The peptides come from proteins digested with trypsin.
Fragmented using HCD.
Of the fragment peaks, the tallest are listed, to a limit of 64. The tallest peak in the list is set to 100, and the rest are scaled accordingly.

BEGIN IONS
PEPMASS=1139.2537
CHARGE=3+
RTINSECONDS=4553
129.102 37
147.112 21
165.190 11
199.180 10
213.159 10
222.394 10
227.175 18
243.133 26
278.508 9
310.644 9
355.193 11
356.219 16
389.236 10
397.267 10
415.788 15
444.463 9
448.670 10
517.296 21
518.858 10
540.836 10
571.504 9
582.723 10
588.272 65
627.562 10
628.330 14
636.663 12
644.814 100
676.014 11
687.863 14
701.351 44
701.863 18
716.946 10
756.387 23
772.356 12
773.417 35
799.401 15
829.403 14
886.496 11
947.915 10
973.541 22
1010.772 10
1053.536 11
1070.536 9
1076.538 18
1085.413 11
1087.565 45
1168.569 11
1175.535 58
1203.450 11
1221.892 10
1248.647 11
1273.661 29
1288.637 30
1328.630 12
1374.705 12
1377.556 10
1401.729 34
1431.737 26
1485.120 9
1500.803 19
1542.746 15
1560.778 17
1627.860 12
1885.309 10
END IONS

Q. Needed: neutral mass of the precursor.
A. With 1.00728 as the proton mass, (m/z − 1.00728) × 3 = 3414.739 Da.

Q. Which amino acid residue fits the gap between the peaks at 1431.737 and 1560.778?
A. Peak-to-peak difference 129.041; matches glutamate (E), residue mass 129.043.

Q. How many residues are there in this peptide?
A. 30 residues in total.

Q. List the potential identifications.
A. LADGEKTTTEELLVLLEEGTWNSIQQQEIK
P(correct): 0.99
Other contenders: -

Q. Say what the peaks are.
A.
b12²⁺ 644.814
b11²⁺ 588.272
b11 1175.535
y9 1087.565
b13²⁺ 701.351
y1-H2O 129.102
y6 773.417
b13 1401.729
b12 1288.637
y10 1273.661
y12 1431.737
internal-EL 243.133
y6-NH3 756.387
y8 973.541
y1 147.112
y4 517.296
b14 1500.803
internal-LL 227.175
y13 1560.778
internal-ELL 356.219
y13-H2O 1542.746
y11²⁺ 687.863
y5-NH3 628.330
y11 1374.705
y7 886.496
internal-LL-CO 199.180
y3 389.236
internal-LV 213.159
y9-NH3 1070.536

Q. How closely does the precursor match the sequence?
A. The error is -0.4 ppm relative to the theoretical m/z of 1139.2541.

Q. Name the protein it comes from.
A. Spatacsin (SPG11, Q96JI7), residues 1304 to 1333.